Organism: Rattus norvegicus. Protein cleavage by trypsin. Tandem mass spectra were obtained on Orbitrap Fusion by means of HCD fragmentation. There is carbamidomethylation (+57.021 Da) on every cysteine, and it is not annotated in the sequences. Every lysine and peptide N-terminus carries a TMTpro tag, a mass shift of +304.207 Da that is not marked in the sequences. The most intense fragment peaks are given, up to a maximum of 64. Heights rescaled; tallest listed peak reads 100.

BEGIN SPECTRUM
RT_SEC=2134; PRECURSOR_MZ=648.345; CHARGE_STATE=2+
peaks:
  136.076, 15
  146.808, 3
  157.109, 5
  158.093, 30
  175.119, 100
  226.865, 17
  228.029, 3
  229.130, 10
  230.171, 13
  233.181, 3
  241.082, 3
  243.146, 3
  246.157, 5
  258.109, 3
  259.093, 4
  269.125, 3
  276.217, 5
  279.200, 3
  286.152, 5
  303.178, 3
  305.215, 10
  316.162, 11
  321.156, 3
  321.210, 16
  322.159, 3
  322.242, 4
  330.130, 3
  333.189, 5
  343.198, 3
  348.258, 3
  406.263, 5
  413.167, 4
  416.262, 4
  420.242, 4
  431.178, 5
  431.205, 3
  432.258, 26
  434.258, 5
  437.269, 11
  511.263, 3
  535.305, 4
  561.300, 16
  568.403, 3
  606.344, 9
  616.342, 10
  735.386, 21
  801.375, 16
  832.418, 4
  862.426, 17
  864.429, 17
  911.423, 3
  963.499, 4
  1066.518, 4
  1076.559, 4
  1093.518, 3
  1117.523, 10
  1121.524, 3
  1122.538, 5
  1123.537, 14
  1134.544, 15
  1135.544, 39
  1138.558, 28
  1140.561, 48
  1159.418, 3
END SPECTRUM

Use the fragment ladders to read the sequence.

The precursor, m/z 648.345 with charge state 2+, has neutral mass 1294.675 Da.

y ladder, read from the C-terminal end, beginning with water plus a proton (19.018):
y1 175.119: +156.101 = R
y2 246.157: +71.038 = A
y3 333.189: +87.032 = S
y4 432.258: +99.069 = V
y5 561.300: +129.042 = E
y ion 862.426: +301.126 = tentatively D + W, order unknown
Spacing between the final y ion and MH+: 433.26 = E with the terminal +304.21

b ladder from the N-terminus, baseline proton = 1.007:
b1 434.258: +433.251 = E with the terminal +304.21
b2 535.305: +101.047 = T
b3 606.344: +71.039 = A
b4 735.386: +129.042 = E
b5 864.429: +129.043 = E
b6 963.499: +99.070 = V
Between the last b ion and the whole peptide (MH+ - H2O): 314.17 = an unresolved gap

Matched to ETAEEVSAR, 1294.669 Da calc.

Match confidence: confident, 99%
Peak annotations: y1+ = 175.119, y1-NH3+ = 158.093, y4+ = 432.258, b4+ = 735.386, y8+ = 862.426, b5+ = 864.429, y5+ = 561.300, y3-NH3+ = 316.162, y2-NH3+ = 229.130, whole tag = 305.215, b3+ = 606.344, y2+ = 246.157, b1+ = 434.258, internal TAEE = 431.178, a1+ = 406.263, y1-H2O+ = 157.109, y3+ = 333.189, b2+ = 535.305, b6+ = 963.499, internal EE = 259.093, internal EE-H2O = 241.082, internal AEE = 330.130